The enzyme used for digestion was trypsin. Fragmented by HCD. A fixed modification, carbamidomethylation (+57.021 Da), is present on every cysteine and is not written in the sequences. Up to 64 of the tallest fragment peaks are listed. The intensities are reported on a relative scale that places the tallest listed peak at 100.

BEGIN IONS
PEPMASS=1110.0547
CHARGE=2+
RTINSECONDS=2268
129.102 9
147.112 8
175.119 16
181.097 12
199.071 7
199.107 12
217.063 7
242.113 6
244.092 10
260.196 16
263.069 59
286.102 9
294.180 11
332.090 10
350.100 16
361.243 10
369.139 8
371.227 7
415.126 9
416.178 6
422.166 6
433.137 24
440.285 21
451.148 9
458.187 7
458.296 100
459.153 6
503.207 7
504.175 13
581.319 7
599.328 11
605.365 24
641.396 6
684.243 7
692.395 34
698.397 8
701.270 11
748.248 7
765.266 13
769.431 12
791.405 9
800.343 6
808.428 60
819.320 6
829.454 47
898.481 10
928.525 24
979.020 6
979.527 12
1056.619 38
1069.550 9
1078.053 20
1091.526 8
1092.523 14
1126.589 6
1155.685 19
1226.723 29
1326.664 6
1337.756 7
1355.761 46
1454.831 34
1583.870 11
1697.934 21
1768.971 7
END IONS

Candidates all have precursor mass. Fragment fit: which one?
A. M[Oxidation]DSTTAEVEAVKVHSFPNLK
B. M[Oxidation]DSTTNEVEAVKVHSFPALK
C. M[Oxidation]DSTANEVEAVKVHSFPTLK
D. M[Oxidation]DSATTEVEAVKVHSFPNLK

Choose C, M[Oxidation]DSTANEVEAVKVHSFPTLK.

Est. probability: 99%
Peak annotations: y4 458.30 | b2 263.07 | y7 829.45 | y12 1355.76 | y9 1056.62 | y6 692.40 | y13 1454.83 | y11 1226.72 | b4-H2O 433.14 | y8 928.53 | y5 605.37 | y4-H2O 440.29 | prec-CH4SO++ 1078.05 | y10 1155.69 | y2 260.20 | b3 350.10 | b7 765.27 | b5-H2O 504.18 | internal PT-H2O 181.10 | y18++ 13C 979.53 | internal PT 199.11 | b7-CH4SO 701.27 | y14 1583.87 | b3-H2O 332.09 | internal NE 244.09 | y3 361.24 | y1-H2O 129.10 | b4 451.15 | b3-CH4SO 286.10 | y1 147.11 | y12-H2O 1337.76 | b2-CH4SO 199.07 | b7-NH3 748.25 | y16 1768.97 | b5-CH4SO 458.19 | y18++ 979.02 | b8-CH4SO 800.34 | internal TANE 416.18